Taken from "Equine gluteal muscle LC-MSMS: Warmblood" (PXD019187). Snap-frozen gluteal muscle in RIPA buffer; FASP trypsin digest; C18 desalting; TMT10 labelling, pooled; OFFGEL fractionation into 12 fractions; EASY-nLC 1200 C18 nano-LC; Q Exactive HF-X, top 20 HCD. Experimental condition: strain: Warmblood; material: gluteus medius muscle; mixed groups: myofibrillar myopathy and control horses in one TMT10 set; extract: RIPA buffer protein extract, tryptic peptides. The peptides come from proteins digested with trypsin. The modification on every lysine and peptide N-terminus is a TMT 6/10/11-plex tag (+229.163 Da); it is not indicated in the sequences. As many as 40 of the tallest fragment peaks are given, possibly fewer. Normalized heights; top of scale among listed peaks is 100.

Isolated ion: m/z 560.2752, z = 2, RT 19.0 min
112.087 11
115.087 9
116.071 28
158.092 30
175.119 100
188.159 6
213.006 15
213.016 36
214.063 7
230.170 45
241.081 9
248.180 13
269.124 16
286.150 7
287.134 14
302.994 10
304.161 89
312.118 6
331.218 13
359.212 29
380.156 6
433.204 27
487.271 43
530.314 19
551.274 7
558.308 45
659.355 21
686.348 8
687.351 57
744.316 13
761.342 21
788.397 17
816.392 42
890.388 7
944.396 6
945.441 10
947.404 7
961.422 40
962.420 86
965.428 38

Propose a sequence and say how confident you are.
EQAEEER, 0.99

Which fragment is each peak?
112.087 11 immonium R-NH3
115.087 9 unassigned
116.071 28 unassigned
158.092 30 y1-NH3+
175.119 100 y1+
188.159 6 unassigned
213.006 15 unassigned
213.016 36 unassigned
214.063 7 unassigned
230.170 45 intact tag
241.081 9 unassigned
248.180 13 unassigned
269.124 16 unassigned
286.150 7 y2-H2O+
287.134 14 y2-NH3+
302.994 10 unassigned
304.161 89 y2+
312.118 6 unassigned
331.218 13 a1+
359.212 29 b1+
380.156 6 unassigned
433.204 27 y3+
487.271 43 b2+
530.314 19 a3+
551.274 7 p-H2O++
558.308 45 b3+
659.355 21 a4+
686.348 8 unassigned
687.351 57 b4+
744.316 13 y6-NH3+
761.342 21 y6+
788.397 17 a5+
816.392 42 b5+
890.388 7 unassigned
944.396 6 unassigned
945.441 10 b6+
947.404 7 unassigned
961.422 40 unassigned
962.420 86 unassigned
965.428 38 unassigned

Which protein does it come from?
ATPase inhibitor, mitochondrial (ATP5IF1, F6ZXT0), residues 51 to 57.

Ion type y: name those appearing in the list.
y1, y2, y3 and y6.

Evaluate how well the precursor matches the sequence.
m/z (calc) = 560.2776; error = -4.3 ppm.